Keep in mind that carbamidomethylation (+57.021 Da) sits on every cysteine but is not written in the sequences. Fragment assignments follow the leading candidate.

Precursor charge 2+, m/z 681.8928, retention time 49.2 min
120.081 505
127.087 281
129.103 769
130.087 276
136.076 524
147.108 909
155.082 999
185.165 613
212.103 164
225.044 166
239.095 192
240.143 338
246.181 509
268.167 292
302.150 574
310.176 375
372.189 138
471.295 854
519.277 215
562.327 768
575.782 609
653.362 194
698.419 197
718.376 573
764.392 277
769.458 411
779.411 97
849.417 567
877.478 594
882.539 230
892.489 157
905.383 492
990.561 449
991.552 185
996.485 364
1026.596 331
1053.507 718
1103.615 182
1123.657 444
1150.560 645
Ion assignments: 471.295 y4; 698.419 y6 +NL; 769.458 y7 +A; 882.539 y8 +L; 1026.596 y10 +GS; 1123.657 y11 +P; 562.327 y11^2; 779.411 b8; 892.489 b9 +L; 129.103 y1-18; 130.087 y1-17
Plausible peptides:
  (-17.03)-QKPGSLANLPNLK 0.99
PTMs: cyclisation to pyroglutamate on the N-terminus; Calculated monoisotopic mass: 1361.7667 Da; Precursor mass error: +3.2 ppm; Intensity explained: 26%; Backbone bonds with an ion: 7 of 12; Source protein: D-isomer specific 2-hydroxyacid dehydrogenase family protein (BruAb1_0005, Q57G06); Protein positions: 52-64
Looks chimeric with: VIPGFMAQTGDVK (2+), giving 246.181 y2; 519.277 y5; 718.376 y7; 849.417 y8; 996.485 y9; 1053.507 y10; 1150.560 y11

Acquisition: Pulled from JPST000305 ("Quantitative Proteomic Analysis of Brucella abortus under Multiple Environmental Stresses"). In terms of species, the sample is from Brucella abortus. Digestion enzyme: trypsin. Run on Q Exactive.